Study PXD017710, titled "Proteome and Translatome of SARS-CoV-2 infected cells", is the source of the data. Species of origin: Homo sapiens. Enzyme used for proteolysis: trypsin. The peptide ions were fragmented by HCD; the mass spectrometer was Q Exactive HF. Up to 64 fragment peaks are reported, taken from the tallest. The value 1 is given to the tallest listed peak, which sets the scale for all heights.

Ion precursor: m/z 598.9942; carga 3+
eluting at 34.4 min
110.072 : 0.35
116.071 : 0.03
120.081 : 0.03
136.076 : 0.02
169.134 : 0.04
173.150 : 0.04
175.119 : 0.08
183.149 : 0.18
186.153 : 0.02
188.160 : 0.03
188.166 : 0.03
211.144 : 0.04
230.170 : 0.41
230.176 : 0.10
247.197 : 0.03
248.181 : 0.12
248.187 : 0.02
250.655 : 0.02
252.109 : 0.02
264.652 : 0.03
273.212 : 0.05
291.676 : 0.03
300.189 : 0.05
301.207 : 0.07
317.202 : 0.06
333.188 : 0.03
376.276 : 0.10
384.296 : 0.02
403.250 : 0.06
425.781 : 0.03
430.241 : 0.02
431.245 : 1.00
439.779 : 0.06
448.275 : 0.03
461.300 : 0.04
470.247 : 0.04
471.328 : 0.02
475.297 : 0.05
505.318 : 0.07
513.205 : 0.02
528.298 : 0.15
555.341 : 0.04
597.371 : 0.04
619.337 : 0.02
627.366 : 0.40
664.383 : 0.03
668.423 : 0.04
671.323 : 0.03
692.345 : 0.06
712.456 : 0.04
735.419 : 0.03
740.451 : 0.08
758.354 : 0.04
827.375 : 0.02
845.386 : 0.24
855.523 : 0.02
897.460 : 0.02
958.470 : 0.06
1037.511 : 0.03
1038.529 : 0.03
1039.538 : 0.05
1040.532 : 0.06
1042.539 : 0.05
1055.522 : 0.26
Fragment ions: y1 (175.119), y3 (333.188), y4 (470.247), y6 (671.323), y7 (758.354), y8 (845.386), y9 (958.470), y10 (1055.522), b1 (317.202), b2 (431.245), b3 (528.298), b4 (627.366), b5 (740.451), y8-H2O (827.375), y10-H2O (1037.511), a2 (403.250), a5 (712.456), IP-CO internal (183.149), IP internal (211.144), NH internal (252.109), imm. H (110.072), intact tag (230.170)
Shortlist:
- [TMT6plex]-SNPVIPISSSNHSAR: confident
Mods: a TMT 6/10/11-plex tag on the N-terminus | Backbone bonds with an ion: 12 of 14 | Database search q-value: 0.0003 | Taxon: Homo sapiens